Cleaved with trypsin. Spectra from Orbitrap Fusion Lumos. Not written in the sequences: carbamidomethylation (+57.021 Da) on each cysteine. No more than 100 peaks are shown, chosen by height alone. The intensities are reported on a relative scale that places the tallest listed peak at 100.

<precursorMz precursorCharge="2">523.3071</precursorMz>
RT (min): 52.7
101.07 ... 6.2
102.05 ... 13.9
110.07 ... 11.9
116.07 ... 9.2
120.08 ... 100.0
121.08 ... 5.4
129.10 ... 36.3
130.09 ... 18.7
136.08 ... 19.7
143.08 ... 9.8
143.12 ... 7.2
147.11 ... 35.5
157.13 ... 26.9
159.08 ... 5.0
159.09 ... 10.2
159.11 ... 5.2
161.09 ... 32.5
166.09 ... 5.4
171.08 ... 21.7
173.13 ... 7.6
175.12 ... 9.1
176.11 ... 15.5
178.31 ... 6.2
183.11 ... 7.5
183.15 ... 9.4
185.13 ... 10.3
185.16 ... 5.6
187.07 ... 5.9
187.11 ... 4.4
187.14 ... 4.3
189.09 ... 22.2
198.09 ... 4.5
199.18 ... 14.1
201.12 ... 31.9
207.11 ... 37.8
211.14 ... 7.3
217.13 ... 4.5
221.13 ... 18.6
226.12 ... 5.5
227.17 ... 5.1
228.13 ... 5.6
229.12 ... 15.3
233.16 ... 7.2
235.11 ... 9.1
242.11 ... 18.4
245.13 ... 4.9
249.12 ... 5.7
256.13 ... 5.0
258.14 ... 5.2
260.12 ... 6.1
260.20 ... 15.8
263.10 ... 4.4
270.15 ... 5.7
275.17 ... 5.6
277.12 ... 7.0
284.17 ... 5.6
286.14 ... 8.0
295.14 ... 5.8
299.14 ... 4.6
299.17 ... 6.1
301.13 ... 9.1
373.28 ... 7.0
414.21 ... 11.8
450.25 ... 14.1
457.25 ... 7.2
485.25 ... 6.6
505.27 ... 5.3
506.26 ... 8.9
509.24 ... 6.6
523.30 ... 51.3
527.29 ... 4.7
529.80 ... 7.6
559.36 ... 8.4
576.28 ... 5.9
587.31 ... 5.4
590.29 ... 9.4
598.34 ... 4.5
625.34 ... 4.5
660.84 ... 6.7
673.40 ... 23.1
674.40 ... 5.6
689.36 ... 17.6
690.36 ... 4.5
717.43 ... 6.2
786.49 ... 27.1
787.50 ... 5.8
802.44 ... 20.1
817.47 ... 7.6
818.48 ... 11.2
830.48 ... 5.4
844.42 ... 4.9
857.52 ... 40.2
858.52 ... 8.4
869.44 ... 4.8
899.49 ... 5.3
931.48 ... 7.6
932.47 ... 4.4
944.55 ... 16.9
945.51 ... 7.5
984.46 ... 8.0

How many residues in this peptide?
9 residues.

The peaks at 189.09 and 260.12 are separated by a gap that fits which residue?
The observed gap, 71.03, agrees with the residue mass of alanine (A), 71.04.

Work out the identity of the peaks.
147.11 = y1, 260.20 = y2, 373.28 = y3, 559.36 = y4, 673.40 = y5, 786.49 = y6, 857.52 = y7, 944.55 = y8, 189.09 = b2, 260.12 = b3, 899.49 = b8, 129.10 = y1-H2O, 130.09 = y1-NH3, 171.08 = b2-H2O, 242.11 = b3-H2O, 161.09 = a2, 523.30 = p++, 299.17 = internal ALN, 414.21 = internal LNW, 485.25 = internal ALNW, 527.29 = internal LNWL, 159.09 = imm W, 674.40 = y5 isotope, 787.50 = y6 isotope, 858.52 = y7 isotope

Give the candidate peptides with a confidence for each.
TSALNWLIK
Conf.: confident, 99%